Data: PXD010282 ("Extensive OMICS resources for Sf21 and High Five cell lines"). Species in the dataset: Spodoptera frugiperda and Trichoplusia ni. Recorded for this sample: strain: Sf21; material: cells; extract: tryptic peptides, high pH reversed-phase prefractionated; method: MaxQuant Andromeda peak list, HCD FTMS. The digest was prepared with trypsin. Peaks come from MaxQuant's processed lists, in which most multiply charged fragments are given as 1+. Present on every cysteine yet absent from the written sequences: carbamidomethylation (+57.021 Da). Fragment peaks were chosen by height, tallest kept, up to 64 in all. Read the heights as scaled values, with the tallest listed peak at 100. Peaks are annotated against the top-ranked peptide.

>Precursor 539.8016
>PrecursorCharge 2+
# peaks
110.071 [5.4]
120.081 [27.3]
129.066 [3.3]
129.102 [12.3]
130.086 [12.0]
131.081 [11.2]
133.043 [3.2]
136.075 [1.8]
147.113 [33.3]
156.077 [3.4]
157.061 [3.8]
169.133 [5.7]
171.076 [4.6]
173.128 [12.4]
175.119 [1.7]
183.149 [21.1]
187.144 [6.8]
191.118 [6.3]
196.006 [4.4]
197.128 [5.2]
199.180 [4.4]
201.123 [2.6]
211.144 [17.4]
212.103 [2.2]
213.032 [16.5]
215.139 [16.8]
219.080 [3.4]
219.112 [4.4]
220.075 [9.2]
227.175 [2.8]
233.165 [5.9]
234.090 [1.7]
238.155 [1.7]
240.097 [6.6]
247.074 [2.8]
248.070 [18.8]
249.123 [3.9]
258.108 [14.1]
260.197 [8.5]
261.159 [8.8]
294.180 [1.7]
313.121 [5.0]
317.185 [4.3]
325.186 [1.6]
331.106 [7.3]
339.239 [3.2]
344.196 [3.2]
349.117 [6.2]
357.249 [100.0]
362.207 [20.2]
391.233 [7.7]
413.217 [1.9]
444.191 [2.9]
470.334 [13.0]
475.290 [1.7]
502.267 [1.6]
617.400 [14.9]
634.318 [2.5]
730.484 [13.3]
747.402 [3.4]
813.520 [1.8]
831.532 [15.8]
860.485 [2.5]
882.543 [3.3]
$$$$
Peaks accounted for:
y_1 +K 147.113
y_2 +I 260.197
y_3 +P 357.249
y_4 +I 470.334
y_5 +F 617.400
y_6 +L 730.484
y_7 +T 831.532
b_2 +SC 248.070
b_3 +T 349.117
y_1-H2O 129.102
y_1-NH3 130.086
y_3-H2O 339.239
y_7-H2O 813.520
b_3-H2O 331.106
b_4-H2O 444.191
a_2 220.075
int(IP-CO) 183.149
int(TL-CO) 187.144
int(TL-H2O) 197.128
int(IP) 211.144
int(TL) 215.139
int(LF-CO) 233.165
int(LF) 261.159
int(TLF-H2O) 344.196
int(TLF) 362.207
int(TLFI) 475.290
immonium F 120.081
immonium C(cam) 133.043
Sequences that fit:
1. SCTLFIPIK (very strong, 99%)
Modifications: only the fixed ones; Precursor mass error: -0.6 ppm; Cleavages seen: 7 of 8; Order not shown by the fragments: S1-C2